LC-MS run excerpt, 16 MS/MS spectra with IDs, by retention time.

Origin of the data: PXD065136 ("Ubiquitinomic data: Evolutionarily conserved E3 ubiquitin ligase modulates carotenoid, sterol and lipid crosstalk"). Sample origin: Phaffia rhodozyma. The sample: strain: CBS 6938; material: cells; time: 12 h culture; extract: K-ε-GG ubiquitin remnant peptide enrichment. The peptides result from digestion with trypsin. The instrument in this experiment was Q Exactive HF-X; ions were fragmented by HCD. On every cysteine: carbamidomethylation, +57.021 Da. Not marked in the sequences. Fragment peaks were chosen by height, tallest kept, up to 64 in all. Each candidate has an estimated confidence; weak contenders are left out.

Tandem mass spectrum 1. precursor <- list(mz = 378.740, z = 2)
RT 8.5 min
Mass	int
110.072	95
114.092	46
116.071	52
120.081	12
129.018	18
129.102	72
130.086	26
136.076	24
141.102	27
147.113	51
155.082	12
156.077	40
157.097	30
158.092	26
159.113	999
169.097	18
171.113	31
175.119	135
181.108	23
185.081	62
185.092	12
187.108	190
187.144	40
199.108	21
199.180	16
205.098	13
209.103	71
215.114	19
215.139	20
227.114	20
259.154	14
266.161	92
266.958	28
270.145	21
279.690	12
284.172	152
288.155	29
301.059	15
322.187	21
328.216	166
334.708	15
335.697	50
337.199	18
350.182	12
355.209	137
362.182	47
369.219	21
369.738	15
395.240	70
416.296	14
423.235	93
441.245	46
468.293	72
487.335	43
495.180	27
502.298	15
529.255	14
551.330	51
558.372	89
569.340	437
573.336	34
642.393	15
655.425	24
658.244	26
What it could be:
1) TPAALKR | 0.90
Backbone bonds with an ion: 5 of 6
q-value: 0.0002
Source protein: Nuclear protein export factor (A0A0F7SMZ2)
Residues: 245-251
Species: Phaffia rhodozyma
Ions assigned: 175.119: y1, 416.296: y3, 487.335: y4, 558.372: y5, 279.690: y5^2+, 655.425: y6, 328.216: y6^2+, 199.108: b2, 270.145: b3, 158.092: y1-NH3, 171.113: a2, 369.738: prec-H2O^2+

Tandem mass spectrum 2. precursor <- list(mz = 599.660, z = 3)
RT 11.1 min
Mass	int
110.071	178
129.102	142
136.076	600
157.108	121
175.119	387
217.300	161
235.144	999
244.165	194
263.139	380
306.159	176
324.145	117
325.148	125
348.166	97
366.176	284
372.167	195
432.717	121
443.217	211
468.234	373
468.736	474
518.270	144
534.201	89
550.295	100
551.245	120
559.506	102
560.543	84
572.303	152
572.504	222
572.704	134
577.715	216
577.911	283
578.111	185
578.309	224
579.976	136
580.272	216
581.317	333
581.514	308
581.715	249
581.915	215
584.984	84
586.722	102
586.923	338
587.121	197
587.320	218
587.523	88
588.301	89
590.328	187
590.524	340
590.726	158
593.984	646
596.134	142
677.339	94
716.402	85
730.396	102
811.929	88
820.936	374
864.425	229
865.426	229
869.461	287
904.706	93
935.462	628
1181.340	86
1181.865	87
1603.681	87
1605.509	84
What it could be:
1) RPTRPAK(gg)AQGPGGAYR | 0.90
Backbone bonds with an ion: 4 of 15
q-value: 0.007
Source protein: 40s ribosomal protein s10 (A0A0F7SJT0)
Residues: 195-210
Species: Phaffia rhodozyma
Ions assigned: 175.119: y1, 677.339: y7, 820.936: y15^2+, 730.396: b14^2+, 811.929: b15^2+, 157.108: y1-H2O, 593.984: prec-NH3^3+, 136.076: immonium Y

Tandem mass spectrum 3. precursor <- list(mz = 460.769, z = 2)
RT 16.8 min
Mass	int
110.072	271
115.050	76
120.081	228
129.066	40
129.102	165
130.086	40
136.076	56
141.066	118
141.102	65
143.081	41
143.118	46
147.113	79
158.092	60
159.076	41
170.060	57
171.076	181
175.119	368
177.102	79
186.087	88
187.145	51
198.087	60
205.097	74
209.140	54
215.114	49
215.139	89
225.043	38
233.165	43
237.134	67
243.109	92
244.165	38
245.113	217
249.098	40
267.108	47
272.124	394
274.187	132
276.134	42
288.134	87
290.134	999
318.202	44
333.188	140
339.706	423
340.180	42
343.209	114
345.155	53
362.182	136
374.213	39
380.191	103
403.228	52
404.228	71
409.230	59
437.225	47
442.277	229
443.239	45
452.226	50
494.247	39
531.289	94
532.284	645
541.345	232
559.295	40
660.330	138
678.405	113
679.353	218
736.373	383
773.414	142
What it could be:
1) IEHVVPAR | 0.99
Backbone bonds with an ion: 6 of 7
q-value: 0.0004
Source protein: Diphosphomevalonate decarboxylase (A0A0F7SN57)
Residues: 226-233
Species: Phaffia rhodozyma
Ions assigned: 175.119: y1, 343.209: y3, 442.277: y4, 541.345: y5, 678.405: y6, 339.706: y6^2+, 404.228: y7^2+, 380.191: b3, 158.092: y1-NH3, 362.182: b3-H2O, 215.139: a2, 110.072: immonium H
Probable co-eluting peptide: GGAGFAQASR (2+, m/z 461.23): 115.050: b2, 186.087: b3, 243.109: b4, 333.188: y3, 532.284: y5, 679.353: y6, 736.373: y7

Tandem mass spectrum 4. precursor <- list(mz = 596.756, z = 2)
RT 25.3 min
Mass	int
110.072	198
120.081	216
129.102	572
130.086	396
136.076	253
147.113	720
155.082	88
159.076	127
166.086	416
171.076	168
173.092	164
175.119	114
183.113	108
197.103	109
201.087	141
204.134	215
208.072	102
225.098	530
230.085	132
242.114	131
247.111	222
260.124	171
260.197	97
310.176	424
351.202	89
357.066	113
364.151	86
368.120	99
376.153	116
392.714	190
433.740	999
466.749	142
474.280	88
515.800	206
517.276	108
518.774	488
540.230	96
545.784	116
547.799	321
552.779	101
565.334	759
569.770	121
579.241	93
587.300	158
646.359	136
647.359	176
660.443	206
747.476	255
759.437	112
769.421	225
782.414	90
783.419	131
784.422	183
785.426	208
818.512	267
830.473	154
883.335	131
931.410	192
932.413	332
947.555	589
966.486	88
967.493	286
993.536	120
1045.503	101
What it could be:
1) GGAGSWHDDYK | 0.90
Backbone bonds with an ion: 3 of 10
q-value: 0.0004
Source protein: Rna-binding protein cwf29 (A0A0F7SHI5)
Residues: 18-28
Species: Phaffia rhodozyma
Ions assigned: 147.113: y1, 310.176: y2, 540.230: y4, 883.335: b9, 129.102: y1-H2O, 130.086: y1-NH3, 225.098: b4-H2O, 110.072: immonium H, 136.076: immonium Y

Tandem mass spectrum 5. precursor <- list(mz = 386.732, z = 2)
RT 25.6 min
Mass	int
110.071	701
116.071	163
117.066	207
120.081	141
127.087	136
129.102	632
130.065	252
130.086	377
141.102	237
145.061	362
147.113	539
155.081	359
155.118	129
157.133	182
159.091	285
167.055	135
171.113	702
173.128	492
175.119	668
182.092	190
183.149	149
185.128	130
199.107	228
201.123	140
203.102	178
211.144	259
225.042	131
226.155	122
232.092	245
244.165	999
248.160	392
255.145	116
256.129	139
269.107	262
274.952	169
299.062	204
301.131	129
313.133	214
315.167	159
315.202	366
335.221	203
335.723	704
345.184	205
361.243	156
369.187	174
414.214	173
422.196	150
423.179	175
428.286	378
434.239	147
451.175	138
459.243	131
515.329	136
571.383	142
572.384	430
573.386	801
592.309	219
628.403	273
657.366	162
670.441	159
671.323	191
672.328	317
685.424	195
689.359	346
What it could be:
1) SGSLLAPK | 0.99
Backbone bonds with an ion: 7 of 7
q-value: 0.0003
Source protein: glutathione transferase (A0A0F7SYI4)
Residues: 38-45
Species: Phaffia rhodozyma
Ions assigned: 147.113: y1, 244.165: y2, 315.202: y3, 428.286: y4, 628.403: y6, 685.424: y7, 145.061: b2, 232.092: b3, 129.102: y1-H2O, 130.086: y1-NH3, 226.155: y2-H2O, 117.066: a2

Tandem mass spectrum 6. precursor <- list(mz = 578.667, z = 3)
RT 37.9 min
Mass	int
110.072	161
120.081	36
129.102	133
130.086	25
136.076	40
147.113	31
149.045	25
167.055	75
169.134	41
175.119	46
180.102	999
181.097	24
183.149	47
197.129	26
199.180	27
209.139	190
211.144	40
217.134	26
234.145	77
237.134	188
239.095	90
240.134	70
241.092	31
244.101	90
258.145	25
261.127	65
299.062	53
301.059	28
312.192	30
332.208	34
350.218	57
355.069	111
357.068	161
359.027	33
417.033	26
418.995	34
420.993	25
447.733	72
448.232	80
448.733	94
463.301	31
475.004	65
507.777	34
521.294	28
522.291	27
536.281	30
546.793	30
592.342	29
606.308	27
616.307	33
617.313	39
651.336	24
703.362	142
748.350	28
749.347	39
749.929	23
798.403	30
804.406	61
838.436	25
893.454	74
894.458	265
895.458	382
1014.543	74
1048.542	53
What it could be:
1) HVIIEKPLTPTAAESK | 0.99
Backbone bonds with an ion: 10 of 15
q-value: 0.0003
Source protein: Predicted oxidoreductase (A0A0F7SSW9)
Residues: 97-112
Species: Phaffia rhodozyma
Ions assigned: 147.113: y1, 234.145: y2, 606.308: y6, 703.362: y7, 804.406: y8, 1014.543: y10, 507.777: y10^2+, 237.134: b2, 350.218: b3, 463.301: b4, 592.342: b5, 129.102: y1-H2O, 130.086: y1-NH3, 332.208: b3-H2O, 209.139: a2, 312.192: internal-PLT, 110.072: immonium H

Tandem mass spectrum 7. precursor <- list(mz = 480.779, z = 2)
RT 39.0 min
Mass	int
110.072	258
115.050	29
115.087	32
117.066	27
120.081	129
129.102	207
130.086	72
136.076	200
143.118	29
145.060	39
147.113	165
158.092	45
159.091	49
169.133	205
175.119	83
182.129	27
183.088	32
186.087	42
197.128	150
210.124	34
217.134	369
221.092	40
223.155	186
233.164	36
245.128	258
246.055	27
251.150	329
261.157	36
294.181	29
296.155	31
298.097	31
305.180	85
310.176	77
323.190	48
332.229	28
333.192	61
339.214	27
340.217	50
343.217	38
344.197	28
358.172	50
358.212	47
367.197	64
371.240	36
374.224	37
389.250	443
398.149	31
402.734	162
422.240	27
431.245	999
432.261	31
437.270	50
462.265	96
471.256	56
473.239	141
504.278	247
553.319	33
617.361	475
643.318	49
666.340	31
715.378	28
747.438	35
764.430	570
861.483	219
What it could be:
1) VPFLDK(gg)K | 0.99
Backbone bonds with an ion: 6 of 6
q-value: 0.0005
Source protein: asparagine synthase (glutamine-hydrolyzing) (A0A0F7SJB0)
Residues: 433-439
Species: Phaffia rhodozyma
Ions assigned: 147.113: y1, 389.250: y2, 504.278: y3, 617.361: y4, 764.430: y5, 861.483: y6, 431.245: y6^2+, 197.128: b2, 344.197: b3, 129.102: y1-H2O, 130.086: y1-NH3, 371.240: y2-H2O, 422.240: y6-H2O^2+, 169.133: a2, 217.134: internal-PF-CO, 245.128: internal-PF, 358.172: internal-DK(gg), 358.212: internal-PFL, 471.256: internal-LDK(gg), 473.239: internal-PFLD, 715.378: internal-PFLDK(gg), 120.081: immonium F

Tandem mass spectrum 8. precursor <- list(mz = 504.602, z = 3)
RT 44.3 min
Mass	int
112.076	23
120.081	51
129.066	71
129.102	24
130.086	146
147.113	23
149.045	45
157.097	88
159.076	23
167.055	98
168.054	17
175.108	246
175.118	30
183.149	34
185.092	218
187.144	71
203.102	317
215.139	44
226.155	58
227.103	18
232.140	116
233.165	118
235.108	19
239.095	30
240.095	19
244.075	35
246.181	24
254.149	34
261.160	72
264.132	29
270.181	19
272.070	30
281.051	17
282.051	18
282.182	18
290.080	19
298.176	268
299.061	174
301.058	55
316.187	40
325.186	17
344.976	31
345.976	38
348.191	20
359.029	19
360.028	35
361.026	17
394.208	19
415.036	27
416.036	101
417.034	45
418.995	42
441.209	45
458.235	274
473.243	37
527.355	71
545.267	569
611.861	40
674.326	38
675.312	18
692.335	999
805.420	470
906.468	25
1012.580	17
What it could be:
1) ECPLNEK(gg)PAIVK | 0.90
Backbone bonds with an ion: 5 of 11
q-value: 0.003
Source protein: 40s ribosomal protein s15 (A0A0F7SH42)
Residues: 92-103
Species: Phaffia rhodozyma
Ions assigned: 147.113: y1, 246.181: y2, 527.355: y5, 1012.580: y8, 611.861: y10^2+, 290.080: b2, 129.102: y1-H2O, 130.086: y1-NH3, 272.070: b2-H2O

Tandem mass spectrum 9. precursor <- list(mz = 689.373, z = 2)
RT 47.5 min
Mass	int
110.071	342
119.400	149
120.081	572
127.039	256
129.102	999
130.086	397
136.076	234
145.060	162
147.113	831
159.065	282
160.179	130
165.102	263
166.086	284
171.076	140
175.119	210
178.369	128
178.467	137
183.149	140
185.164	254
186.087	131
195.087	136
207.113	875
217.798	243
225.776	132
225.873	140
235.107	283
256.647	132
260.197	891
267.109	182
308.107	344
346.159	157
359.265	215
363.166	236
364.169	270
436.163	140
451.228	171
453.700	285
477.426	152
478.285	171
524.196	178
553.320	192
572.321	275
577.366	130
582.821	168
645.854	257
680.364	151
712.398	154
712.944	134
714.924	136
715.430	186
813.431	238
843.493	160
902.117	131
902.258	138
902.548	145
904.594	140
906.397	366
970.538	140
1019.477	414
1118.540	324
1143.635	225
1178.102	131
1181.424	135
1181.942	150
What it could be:
1) SFGDKQNELVIK | 0.99
Backbone bonds with an ion: 8 of 11
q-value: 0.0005
Source protein: Succinate--CoA ligase [ADP-forming] subunit beta, mitochondrial (A0A0F7SWJ9)
Residues: 58-69
Species: Phaffia rhodozyma
Ions assigned: 147.113: y1, 260.197: y2, 359.265: y3, 715.430: y6, 843.493: y7, 1143.635: y10, 572.321: y10^2+, 645.854: y11^2+, 235.107: b2, 906.397: b8, 453.700: b8^2+, 1019.477: b9, 1118.540: b10, 129.102: y1-H2O, 130.086: y1-NH3, 207.113: a2, 680.364: prec-H2O^2+, 120.081: immonium F

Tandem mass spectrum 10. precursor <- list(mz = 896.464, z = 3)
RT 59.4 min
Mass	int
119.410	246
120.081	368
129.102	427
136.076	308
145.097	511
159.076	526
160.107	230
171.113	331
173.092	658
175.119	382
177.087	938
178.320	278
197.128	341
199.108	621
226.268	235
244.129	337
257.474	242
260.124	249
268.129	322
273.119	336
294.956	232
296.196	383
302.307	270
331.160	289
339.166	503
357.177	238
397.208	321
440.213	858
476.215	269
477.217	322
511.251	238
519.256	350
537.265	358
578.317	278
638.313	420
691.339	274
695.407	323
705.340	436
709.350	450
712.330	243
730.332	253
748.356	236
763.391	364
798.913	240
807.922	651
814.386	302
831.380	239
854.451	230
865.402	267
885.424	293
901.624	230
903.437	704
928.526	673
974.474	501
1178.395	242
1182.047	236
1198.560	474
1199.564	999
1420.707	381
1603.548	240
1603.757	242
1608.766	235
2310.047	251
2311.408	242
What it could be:
1) TAAGSSTATTAEKPVVAAVAPTPTSATASA | 0.90
Backbone bonds with an ion: 8 of 29
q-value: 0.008
Source protein: Uncharacterized conserved protein (A0A0F7SGX1)
Residues: 267-296
Species: Phaffia rhodozyma
Ions assigned: 177.087: y2, 705.340: y8, 903.437: y10, 974.474: y11, 173.092: b2, 244.129: b3, 748.356: b9, 807.922: b18^2+, 159.076: y2-H2O, 331.160: y4-H2O, 885.424: y10-H2O, 730.332: b9-H2O, 831.380: b10-H2O, 763.391: b17-H2O^2+, 798.913: b18-H2O^2+, 145.097: a2, 260.124: internal-STA, 296.196: internal-PVV, 357.177: internal-PTSA, 397.208: internal-PTPT

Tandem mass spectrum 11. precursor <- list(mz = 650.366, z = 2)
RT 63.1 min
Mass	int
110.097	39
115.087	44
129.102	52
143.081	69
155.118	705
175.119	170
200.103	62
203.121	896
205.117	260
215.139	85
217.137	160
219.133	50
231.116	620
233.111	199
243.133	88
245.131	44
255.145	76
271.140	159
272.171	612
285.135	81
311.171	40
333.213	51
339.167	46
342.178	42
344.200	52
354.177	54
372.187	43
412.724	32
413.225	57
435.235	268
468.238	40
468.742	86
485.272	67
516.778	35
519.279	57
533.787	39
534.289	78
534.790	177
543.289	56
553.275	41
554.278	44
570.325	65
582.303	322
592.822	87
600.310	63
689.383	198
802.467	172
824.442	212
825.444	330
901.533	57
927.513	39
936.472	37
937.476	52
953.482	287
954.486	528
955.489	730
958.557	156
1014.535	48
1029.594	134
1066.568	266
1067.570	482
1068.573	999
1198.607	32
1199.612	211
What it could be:
1) AAQAGVLGLGESVK | 0.90
Backbone bonds with an ion: 8 of 13
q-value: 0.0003
Source protein: homocitrate synthase (A0A0F7SHU4)
Residues: 445-458
Species: Phaffia rhodozyma
Ions assigned: 333.213: y3, 519.279: y5, 689.383: y7, 802.467: y8, 901.533: y9, 958.557: y10, 1029.594: y11, 143.081: b2, 271.140: b3, 342.178: b4, 129.102: y1-H2O, 570.325: y12-H2O^2+, 115.087: a2

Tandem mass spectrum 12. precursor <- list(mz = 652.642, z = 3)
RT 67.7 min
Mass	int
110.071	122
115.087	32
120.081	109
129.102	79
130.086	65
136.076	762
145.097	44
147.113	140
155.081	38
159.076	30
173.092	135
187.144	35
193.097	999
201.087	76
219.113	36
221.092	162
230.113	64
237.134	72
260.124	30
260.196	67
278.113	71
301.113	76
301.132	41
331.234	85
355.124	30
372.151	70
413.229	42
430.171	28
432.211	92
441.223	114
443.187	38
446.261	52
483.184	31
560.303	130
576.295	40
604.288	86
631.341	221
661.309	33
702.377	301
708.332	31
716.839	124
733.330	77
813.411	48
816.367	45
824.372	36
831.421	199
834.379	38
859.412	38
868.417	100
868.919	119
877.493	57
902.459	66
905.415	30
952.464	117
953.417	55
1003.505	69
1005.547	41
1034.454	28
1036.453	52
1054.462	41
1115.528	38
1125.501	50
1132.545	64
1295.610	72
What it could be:
1) GYGFVHYETAEAANDAIK | 0.99
Backbone bonds with an ion: 15 of 17
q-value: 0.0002
Source protein: Polyadenylate-binding protein (A0A0F7SJR2)
Residues: 181-198
Species: Phaffia rhodozyma
Ions assigned: 147.113: y1, 260.196: y2, 331.234: y3, 446.261: y4, 560.303: y5, 631.341: y6, 702.377: y7, 831.421: y8, 902.459: y9, 1003.505: y10, 1132.545: y11, 1295.610: y12, 716.839: y13^2+, 868.417: y16^2+, 221.092: b2, 278.113: b3, 661.309: b6, 824.372: b7, 953.417: b8, 1054.462: b9, 1125.501: b10, 905.415: b17^2+, 129.102: y1-H2O, 130.086: y1-NH3, 813.411: y8-H2O, 1115.528: y11-NH3, 859.412: y16-H2O^2+, 1036.453: b9-H2O, 193.097: a2, 145.097: internal-TA-CO, 155.081: internal-TA-H2O, 173.092: internal-TA, 201.087: internal-AE, 237.134: internal-VH, 301.113: internal-AND, 301.132: internal-HY, 372.151: internal-AAND, 430.171: internal-HYE, 441.223: internal-GFVH, 110.071: immonium H, 120.081: immonium F, 136.076: immonium Y, 868.919: y16^2+ isotope

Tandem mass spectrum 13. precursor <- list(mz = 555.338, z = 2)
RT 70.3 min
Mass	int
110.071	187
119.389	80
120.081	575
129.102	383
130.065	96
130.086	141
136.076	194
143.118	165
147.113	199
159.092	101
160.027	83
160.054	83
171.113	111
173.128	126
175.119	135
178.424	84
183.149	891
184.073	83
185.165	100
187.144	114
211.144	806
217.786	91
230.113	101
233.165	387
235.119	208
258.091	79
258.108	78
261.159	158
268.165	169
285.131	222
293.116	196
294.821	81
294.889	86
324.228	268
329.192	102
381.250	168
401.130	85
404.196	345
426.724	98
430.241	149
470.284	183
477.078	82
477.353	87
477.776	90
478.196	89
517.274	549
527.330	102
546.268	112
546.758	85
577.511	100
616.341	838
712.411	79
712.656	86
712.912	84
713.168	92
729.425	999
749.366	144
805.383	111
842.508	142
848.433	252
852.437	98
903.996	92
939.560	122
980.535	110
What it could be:
1) GLPIIVSTPGR | 0.99
Backbone bonds with an ion: 8 of 10
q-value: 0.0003
Source protein: ATP-dependent RNA helicase (A0A0F7STW5)
Residues: 368-378
Species: Phaffia rhodozyma
Ions assigned: 175.119: y1, 329.192: y3, 430.241: y4, 517.274: y5, 616.341: y6, 729.425: y7, 842.508: y8, 939.560: y9, 470.284: y9^2+, 171.113: b2, 268.165: b3, 381.250: b4, 143.118: a2, 324.228: internal-LPI

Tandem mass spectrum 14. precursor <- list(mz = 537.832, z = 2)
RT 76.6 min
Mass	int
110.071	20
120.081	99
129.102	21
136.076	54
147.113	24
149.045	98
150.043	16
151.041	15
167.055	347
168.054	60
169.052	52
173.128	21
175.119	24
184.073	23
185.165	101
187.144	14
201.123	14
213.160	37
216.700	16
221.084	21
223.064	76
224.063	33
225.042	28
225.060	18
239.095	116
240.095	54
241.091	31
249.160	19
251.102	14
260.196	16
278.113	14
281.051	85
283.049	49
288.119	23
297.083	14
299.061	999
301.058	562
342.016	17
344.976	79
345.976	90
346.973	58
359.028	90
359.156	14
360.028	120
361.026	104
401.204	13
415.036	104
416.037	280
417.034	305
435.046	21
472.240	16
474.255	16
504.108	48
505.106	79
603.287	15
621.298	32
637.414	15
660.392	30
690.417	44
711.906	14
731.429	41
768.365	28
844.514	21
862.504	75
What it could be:
1) IVTAPSVLFK | 0.90
Backbone bonds with an ion: 3 of 9
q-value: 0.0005
Source protein: Aromatic amino acid aminotransferase and related proteins (A0A0F7SUL7)
Residues: 454-463
Species: Phaffia rhodozyma
Ions assigned: 147.113: y1, 690.417: y6, 862.504: y8, 213.160: b2, 129.102: y1-H2O, 185.165: a2, 120.081: immonium F

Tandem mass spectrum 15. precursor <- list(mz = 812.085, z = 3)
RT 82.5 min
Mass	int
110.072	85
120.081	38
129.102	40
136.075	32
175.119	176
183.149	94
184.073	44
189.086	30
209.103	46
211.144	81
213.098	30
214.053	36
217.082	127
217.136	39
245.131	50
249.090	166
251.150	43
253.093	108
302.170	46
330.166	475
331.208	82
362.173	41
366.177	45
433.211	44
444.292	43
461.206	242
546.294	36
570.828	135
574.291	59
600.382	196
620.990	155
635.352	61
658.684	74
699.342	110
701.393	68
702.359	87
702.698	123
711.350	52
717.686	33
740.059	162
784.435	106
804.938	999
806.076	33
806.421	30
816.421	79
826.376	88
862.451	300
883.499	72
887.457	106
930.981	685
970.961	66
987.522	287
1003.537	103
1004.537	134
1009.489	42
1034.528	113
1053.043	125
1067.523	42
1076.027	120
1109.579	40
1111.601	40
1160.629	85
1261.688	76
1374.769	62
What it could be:
1) LGIPLTSSQCTK(gg)FADQEIGVR | 0.90
Backbone bonds with an ion: 9 of 20
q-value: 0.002
Source protein: ribose-phosphate diphosphokinase (A0A0F7SS34)
Residues: 56-76
Species: Phaffia rhodozyma
Ions assigned: 175.119: y1, 331.208: y3, 444.292: y4, 701.393: y6, 816.421: y7, 887.457: y8, 1034.528: y9, 970.961: y16^2+, 1076.027: y18^2+, 717.686: y18^3+, 1067.523: y18-NH3^2+, 806.076: prec-H2O^3+, 120.081: immonium F
Probable co-eluting peptide: TDIMIHDPLEETRPADQILAR (3+, m/z 812.08): 217.082: b2, 330.166: b3, 461.206: b4, 574.291: b5, 600.382: y5, 711.350: b6, 826.376: b7, 883.499: y8

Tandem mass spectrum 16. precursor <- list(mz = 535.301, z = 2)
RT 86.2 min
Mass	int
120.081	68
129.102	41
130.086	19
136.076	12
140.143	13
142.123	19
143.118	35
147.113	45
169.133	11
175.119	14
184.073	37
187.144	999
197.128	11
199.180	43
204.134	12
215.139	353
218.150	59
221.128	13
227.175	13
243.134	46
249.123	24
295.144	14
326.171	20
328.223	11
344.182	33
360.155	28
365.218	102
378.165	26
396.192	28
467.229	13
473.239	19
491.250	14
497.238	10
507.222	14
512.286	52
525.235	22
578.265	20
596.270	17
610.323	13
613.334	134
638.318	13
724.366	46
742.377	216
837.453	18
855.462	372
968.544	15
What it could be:
1) TLIETFFAK | 0.99
Backbone bonds with an ion: 8 of 8
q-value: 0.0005
Source protein: Transcription factor domain, fungi (A0A0F7SV66)
Residues: 389-397
Species: Phaffia rhodozyma
Ions assigned: 147.113: y1, 218.150: y2, 365.218: y3, 512.286: y4, 613.334: y5, 742.377: y6, 855.462: y7, 968.544: y8, 215.139: b2, 328.223: b3, 129.102: y1-H2O, 130.086: y1-NH3, 724.366: y6-H2O, 837.453: y7-H2O, 197.128: b2-H2O, 187.144: a2, 199.180: internal-LI-CO, 221.128: internal-TF-CO, 227.175: internal-LI, 243.134: internal-IE, 249.123: internal-TF, 295.144: internal-FF, 326.171: internal-IET-H2O, 344.182: internal-IET, 360.155: internal-ETF-H2O, 378.165: internal-ETF, 396.192: internal-TFF, 467.229: internal-TFFA, 491.250: internal-IETF, 525.235: internal-ETFF, 120.081: immonium F